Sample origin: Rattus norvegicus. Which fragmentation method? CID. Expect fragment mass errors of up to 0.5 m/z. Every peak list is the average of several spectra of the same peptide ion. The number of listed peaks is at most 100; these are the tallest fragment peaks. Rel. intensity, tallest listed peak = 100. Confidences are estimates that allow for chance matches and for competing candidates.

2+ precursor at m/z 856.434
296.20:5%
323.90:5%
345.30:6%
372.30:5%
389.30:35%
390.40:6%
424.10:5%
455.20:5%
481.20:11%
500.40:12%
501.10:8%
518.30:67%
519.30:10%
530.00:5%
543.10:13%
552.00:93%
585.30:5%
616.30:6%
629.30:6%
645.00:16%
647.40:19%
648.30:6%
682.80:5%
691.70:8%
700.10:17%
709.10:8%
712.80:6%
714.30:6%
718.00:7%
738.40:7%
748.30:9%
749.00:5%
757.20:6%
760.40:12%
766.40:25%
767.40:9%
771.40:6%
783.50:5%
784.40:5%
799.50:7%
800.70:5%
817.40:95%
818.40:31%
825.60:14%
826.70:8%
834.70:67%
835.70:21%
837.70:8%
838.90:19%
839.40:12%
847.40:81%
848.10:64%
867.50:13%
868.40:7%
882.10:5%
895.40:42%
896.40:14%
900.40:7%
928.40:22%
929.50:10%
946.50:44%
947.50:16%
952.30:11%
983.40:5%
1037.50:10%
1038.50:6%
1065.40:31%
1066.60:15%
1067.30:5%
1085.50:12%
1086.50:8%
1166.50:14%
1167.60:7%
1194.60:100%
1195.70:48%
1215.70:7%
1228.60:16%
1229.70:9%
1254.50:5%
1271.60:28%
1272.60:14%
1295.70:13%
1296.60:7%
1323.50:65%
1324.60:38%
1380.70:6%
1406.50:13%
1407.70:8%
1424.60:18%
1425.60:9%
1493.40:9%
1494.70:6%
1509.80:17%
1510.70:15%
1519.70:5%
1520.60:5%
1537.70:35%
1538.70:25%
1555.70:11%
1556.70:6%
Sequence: Q[Gln->pyro-Glu]ALQGEREGLEETLR
Est. probability: 0.99
Other possibilities: -
Elemental formula: C71H118N22O27 | Theoretical neutral mass: 1710.8537 Da | Matched intensity: 66% | Protein's organism: Rattus norvegicus
Assignments:
389.30	y3
518.30	y4
647.40	y5
760.40	y6
817.40	y7
946.50	y8
552.00	y9²⁺
616.30	y10²⁺
645.00	y11²⁺
709.10	y12²⁺
296.20	b3
424.10	b4
481.20	b5
766.40	b7
895.40	b8
952.30	b9
1065.40	b10
1194.60	b11
1323.50	b12
1424.60	b13
1537.70	b14
372.30	y3-NH3
629.30	y5-H2O
799.50	y7-H2O
1085.50	y9-NH3
1271.60	y11-NH3
748.30	b7-H2O
1519.70	b14-H2O
738.40	a7
1037.50	a10
847.40	precursor-H2O²⁺
390.40	y3+i
519.30	y4+i
648.30	y5+i
767.40	b7+i
818.40	y7+i
896.40	b8+i
947.50	y8+i
1066.60	b10+i
1086.50	y9-NH3+i
1195.70	b11+i
1272.60	y11-NH3+i
1324.60	b12+i
1425.60	b13+i
1538.70	b14+i